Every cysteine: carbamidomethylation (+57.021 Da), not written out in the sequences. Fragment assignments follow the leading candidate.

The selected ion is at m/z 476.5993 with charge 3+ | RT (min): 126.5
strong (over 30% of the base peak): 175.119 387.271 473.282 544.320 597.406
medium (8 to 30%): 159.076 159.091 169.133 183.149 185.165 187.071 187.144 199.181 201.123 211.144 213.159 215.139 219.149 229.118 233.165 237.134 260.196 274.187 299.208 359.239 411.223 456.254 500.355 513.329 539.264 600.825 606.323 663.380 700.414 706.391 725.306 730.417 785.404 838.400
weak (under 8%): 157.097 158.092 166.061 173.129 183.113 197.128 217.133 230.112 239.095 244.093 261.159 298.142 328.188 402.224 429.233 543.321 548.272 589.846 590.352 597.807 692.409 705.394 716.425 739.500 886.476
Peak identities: {"158.092": "y(1)-NH3", "175.119": "y(1)", "201.123": "a(2)", "229.118": "b(2)", "244.093": "int GEG", "328.188": "b(3)", "359.239": "y(3)", "411.223": "b(4)-H2O", "429.233": "b(4)", "456.254": "y(4)-NH3", "473.282": "y(4)", "544.320": "y(5)", "700.414": "y(7)", "785.404": "b(8)", "886.476": "y(9)"}
ID: IDVTLGEGVANALR
Estimated probability: 99%
Modified residues: none
Molecular formula: C61H106N18O21
Calculated monoisotopic mass: 1426.7780 Da
Error: -1.3 ppm
Explained intensity: 36%
Backbone bonds with an ion: 10 of 13
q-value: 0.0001
Protein's organism: Aquifex aeolicus
Stretches of unproven order: I1-D2, G6-E7, A12-L13
Looks chimeric with: VHTEEEIKEVLPLLVR [z=4] - b(2) 237.134, y(2) 274.187, y(3) 387.271, y(4) 500.355, y(5) 597.406, b(6) 725.306

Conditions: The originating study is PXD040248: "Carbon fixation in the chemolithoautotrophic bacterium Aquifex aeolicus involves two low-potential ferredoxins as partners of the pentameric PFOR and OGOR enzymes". Organism of origin: Aquifex aeolicus. Cells lysed, total soluble and membrane proteins solubilised in 5% SDS, trypsin digested on S-Trap micro columns; nano-LC C18 (EASY-spray) on Q Exactive Plus, top-10 data-dependent acquisition, Proteome Discoverer/Sequest search. Recorded for this sample: strain: VF5; material: cells; medium: SME mineral medium with thiosulfate under H2/CO2; time: late exponential phase; extract: total protein extract (5% SDS), S-Trap digestion. The proteins had been digested by trypsin. Ion dissociation was performed by HCD.